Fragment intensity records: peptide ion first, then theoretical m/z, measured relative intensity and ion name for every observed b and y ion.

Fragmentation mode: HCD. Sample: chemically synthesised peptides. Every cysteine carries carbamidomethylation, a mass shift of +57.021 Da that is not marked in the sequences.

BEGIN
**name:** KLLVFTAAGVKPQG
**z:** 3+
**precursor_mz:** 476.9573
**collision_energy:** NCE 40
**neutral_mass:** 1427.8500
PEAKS
  204.098 10 y2
  242.186 3 b2
  301.151 100 y3
  351.731 1 b6²⁺
  355.270 9 b3
  429.246 23 y4
  454.339 28 b4
  528.314 4 y5
  585.336 21 y6
  601.407 12 b5
  656.373 11 y7
  702.455 7 b6
  727.410 3 y8
  773.492 5 b7
END

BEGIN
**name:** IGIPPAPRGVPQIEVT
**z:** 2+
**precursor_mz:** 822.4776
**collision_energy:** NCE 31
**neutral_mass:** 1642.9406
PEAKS
  120.066 7 y1
  171.113 4 b2
  219.134 16 y2
  284.197 7 b3
  348.177 3 y3
  381.250 5 b4
  461.261 1 y4
  549.340 4 b6
  592.351 11 b12²⁺
  632.356 3 y12²⁺
  648.893 5 b13²⁺
  680.883 100 y13²⁺
  686.372 10 y6
  713.414 12 b14²⁺
  958.583 21 b10
  1095.616 6 y10
  1166.653 2 y11
  1183.695 12 b12
  1263.706 14 y12
  1296.779 8 b13
  1360.758 15 y13
  1425.821 11 b14
END

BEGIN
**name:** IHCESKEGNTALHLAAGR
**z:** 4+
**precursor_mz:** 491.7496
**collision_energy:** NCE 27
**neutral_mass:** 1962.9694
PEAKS
  175.119 6 y1
  244.153 3 y5²⁺
  251.150 41 b2
  303.178 12 y3
  312.682 15 y6²⁺
  369.224 3 y7²⁺
  374.215 44 y4
  404.743 3 y8²⁺
  411.181 6 b3
  446.581 3 y13³⁺
  475.592 15 y14³⁺
  487.299 38 y5
  493.233 18 b13³⁺
  512.288 3 y10²⁺
  530.928 6 b14³⁺
  540.224 6 b4
  540.799 21 y11²⁺
  571.949 100 y16³⁺
  605.320 21 y12²⁺
  614.275 15 b11²⁺
  617.636 32 y17³⁺
  624.358 15 y6
  627.255 3 b5
  670.817 15 b12²⁺
  712.884 6 y14²⁺
  737.442 6 y7
  739.346 12 b13²⁺
END

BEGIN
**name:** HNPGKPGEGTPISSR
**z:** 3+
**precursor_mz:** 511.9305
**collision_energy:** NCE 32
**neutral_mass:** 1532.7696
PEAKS
  175.119 5 y1
  252.109 100 b2
  267.643 2 b5²⁺
  280.164 19 y5²⁺
  316.169 4 b6²⁺
  349.183 8 y3
  406.183 4 b4
  409.201 5 b8²⁺
  462.267 5 y4
  488.236 7 b10²⁺
  500.757 23 y10²⁺
  534.278 3 b5
  559.320 51 y5
  564.804 11 y11²⁺
  593.315 8 y12²⁺
  641.841 91 y13²⁺
  660.367 5 y6
  698.863 30 y14²⁺
  717.389 18 y7
  846.432 6 y8
  903.453 14 y9
  1000.506 91 y10
END

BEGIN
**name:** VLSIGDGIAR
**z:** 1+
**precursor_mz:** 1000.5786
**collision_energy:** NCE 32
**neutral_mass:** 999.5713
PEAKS
  175.119 58 y1
  213.160 5 b2
  246.156 3 y2
  300.192 5 b3
  359.240 2 y3
  416.262 100 y4
  531.289 3 y5
  585.324 5 b6
  588.310 4 y6
  642.346 4 b7
  701.394 3 y7
  788.426 3 y8
END

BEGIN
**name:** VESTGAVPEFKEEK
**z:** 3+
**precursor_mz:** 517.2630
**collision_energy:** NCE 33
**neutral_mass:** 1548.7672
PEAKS
  147.113 6 y1
  229.118 43 b2
  276.155 6 y2
  316.150 3 b3
  340.684 3 y5²⁺
  405.198 4 y3
  453.732 39 y7²⁺
  503.266 7 y8²⁺
  533.293 5 y4
  538.785 1 y9²⁺
  545.257 4 b6
  567.295 9 y10²⁺
  617.819 5 y11²⁺
  661.335 15 y12²⁺
  680.361 12 y5
  725.857 5 y13²⁺
  809.404 5 y6
  906.457 100 y7
  1005.525 9 y8
  1076.562 2 y9
  1133.584 7 y10
END

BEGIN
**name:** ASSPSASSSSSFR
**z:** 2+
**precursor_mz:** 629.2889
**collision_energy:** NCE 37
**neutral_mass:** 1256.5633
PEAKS
  159.076 9 b2
  175.119 11 y1
  246.108 3 b3
  322.187 3 y2
  343.161 7 b4
  409.219 5 y3
  430.193 2 b5
  496.251 11 y4
  506.738 34 y10²⁺
  550.254 2 y11²⁺
  583.283 25 y5
  670.315 43 y6
  757.348 89 y7
  828.385 73 y8
  915.417 100 y9
  1012.469 55 y10
  1099.501 8 y11
END

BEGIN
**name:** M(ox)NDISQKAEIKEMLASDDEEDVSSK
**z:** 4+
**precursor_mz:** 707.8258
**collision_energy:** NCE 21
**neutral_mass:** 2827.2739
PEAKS
  321.177 25 y3
  535.272 50 y5
  555.725 50 y10²⁺
  573.620 50 b15³⁺
  640.973 75 b17³⁺
  664.315 100 y6
  679.315 75 b18³⁺
  702.345 75 b12²⁺
  722.329 50 b19³⁺
  793.357 50 y7
  824.408 50 b14²⁺
  856.406 25 y23³⁺
  859.926 75 b15²⁺
  903.442 25 b16²⁺
  908.384 50 y8
  960.956 50 b17²⁺
  1023.411 25 y9
  1110.443 25 y10
END

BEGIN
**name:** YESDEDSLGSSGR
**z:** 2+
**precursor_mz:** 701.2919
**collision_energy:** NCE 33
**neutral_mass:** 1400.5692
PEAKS
  175.119 5 y1
  232.140 4 y2
  293.113 42 b2
  319.172 8 y3
  380.145 6 b3
  406.204 9 y4
  463.226 47 y5
  495.172 3 b4
  576.310 17 y6
  624.215 1 b5
  663.342 41 y7
  778.369 32 y8
  826.274 1 b7
  907.412 23 y9
  1022.439 20 y10
  1109.471 100 y11
  1238.513 10 y12
END

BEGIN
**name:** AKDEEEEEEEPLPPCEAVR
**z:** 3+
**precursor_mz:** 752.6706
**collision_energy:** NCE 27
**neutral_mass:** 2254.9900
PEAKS
  175.119 1 y1
  200.139 1 b2
  366.179 4 y6²⁺
  414.705 100 y7²⁺
  519.774 5 y9²⁺
  545.215 1 b9²⁺
  573.251 2 b5
  609.736 3 b10²⁺
  634.298 1 y5
  658.262 8 b11²⁺
  702.294 3 b6
  714.804 1 b12²⁺
  731.350 11 y6
  828.403 59 y7
  831.337 4 b7
  941.487 2 y8
  960.379 5 b8
  1038.540 9 y9
  1089.422 6 b9
  1218.464 15 b10
  1428.601 9 b12
END